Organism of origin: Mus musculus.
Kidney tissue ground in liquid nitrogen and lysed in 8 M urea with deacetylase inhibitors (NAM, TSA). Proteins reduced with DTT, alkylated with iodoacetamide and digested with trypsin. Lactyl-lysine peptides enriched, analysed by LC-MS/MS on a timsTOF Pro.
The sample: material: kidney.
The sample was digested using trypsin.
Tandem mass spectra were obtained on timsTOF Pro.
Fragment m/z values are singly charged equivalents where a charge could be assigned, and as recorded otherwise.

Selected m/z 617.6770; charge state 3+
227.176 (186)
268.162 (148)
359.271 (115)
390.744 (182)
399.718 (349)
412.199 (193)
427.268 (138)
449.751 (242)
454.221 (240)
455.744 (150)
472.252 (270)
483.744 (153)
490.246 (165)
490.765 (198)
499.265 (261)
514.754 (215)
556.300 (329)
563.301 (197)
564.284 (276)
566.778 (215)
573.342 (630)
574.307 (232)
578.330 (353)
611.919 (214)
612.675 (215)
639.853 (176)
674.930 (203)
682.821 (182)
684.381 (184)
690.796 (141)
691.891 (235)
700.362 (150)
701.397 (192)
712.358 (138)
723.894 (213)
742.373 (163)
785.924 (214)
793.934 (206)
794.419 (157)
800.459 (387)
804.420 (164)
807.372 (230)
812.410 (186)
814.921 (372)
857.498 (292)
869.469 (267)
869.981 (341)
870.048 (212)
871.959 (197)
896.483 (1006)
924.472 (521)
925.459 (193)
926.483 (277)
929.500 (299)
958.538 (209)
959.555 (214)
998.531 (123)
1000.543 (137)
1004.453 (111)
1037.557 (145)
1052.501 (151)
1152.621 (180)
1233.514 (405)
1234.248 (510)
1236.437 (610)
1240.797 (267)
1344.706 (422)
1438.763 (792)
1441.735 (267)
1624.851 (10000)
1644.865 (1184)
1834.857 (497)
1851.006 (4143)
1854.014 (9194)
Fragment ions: 573.34 = y5; 701.40 = y6 +Q; 800.46 = y7 +V; 929.50 = y8 +E; 1438.76 = y12; 1624.85 = y13 +W; 869.47 = y14²⁺ +I; 227.18 = b2 +II; 639.85 = b10²⁺; 427.27 = y4-H2O; 556.30 = y5-NH3; 998.53 = y9-H2O; 804.42 = y13-NH3²⁺; 1851.01 = p
First choice: IIWAK(hib)HSEVQQANLK [good]
Formula: C84H135N23O24 | Monoisotopic mass: 1850.0050 Da | Intensity explained: 42% | Bonds covered: 7 of 14 | Organism: Mus musculus | Observed mass: 1850.009 Da